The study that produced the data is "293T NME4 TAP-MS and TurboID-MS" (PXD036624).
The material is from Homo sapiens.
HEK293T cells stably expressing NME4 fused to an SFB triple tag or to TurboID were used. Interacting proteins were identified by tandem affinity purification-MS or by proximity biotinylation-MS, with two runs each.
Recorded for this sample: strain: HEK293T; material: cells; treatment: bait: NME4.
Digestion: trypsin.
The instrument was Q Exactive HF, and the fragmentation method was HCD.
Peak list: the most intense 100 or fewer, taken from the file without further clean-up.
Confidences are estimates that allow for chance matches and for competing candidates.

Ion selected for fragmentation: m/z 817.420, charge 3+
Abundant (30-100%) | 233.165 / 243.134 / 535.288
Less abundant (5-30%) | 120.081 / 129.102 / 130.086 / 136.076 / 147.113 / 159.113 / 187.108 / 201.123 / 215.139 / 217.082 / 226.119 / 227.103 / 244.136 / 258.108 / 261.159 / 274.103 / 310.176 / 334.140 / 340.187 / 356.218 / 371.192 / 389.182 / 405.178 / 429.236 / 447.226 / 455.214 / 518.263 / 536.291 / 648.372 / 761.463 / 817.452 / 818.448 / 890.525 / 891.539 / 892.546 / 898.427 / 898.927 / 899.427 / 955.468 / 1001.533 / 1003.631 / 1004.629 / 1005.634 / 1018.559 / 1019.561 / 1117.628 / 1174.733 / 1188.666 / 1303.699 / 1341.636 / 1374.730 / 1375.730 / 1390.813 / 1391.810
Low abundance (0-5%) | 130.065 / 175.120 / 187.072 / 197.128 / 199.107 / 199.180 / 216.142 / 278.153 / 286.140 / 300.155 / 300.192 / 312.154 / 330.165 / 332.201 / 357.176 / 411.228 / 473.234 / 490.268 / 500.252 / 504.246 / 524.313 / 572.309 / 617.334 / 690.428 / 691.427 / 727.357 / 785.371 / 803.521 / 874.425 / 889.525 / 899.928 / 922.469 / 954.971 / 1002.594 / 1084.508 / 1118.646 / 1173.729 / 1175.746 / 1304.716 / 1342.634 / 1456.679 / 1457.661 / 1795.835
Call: SVLELIPELN[Deamidated]EKEEAYNSLMK, 98%
Mods: deamidation on N10 | Monoisotopic mass: 2449.2298 Da | Bond coverage: 12 of 20 | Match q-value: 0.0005 | Organism: Homo sapiens | Residues whose order the peaks leave open: S1-V2, P7-E8, E11-K12, E14-L19
Fragment annotation:
147.113 → y1
278.153 → y2
955.468 → y8
1084.508 → y9
1341.636 → y11
1456.679 → y12
785.371 → y13²⁺
1795.835 → y15
898.427 → y15²⁺
954.971 → y16²⁺
187.108 → b2
300.192 → b3
429.236 → b4
129.102 → y1-H2O
130.086 → y1-NH3
411.228 → b4-H2O
524.313 → b5-H2O
159.113 → a2
136.076 → immonium Y
898.927 → y15²⁺ 13C
899.427 → y15²⁺ 13C2
899.928 → y15²⁺ 13C3
1342.634 → y11 13C